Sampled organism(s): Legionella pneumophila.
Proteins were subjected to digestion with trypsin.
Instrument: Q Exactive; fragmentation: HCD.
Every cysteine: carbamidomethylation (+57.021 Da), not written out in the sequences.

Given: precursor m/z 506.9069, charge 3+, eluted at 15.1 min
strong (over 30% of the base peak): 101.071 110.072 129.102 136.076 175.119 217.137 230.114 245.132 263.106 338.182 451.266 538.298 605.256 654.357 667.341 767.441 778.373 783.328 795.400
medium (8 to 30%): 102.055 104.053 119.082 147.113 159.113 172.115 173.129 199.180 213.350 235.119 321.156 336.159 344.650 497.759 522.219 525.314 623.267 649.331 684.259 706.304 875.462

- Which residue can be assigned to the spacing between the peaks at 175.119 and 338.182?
  Difference 163.063, in line with tyrosine (Y) (residue mass 163.063).

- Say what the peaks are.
  175.119	y1
338.182	y2
451.266	y3
538.298	y4
667.341	y5
795.400	y6
522.219	b4
623.267	b5
321.156	y2-17
649.331	y5-18
778.373	y6-17
605.256	b5-18
706.304	b6-18
230.114	internal TQ
101.071	Imm-Q
102.055	Imm-E
136.076	Imm-Y

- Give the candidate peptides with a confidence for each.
  KDYDTTQESLYR
Chance of being right: 99%

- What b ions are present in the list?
  b4 and b5.

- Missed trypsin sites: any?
  Uncut after K1; total 1.

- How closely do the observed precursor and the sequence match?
  The computed m/z is 506.9072; the error is therefore -0.6 ppm.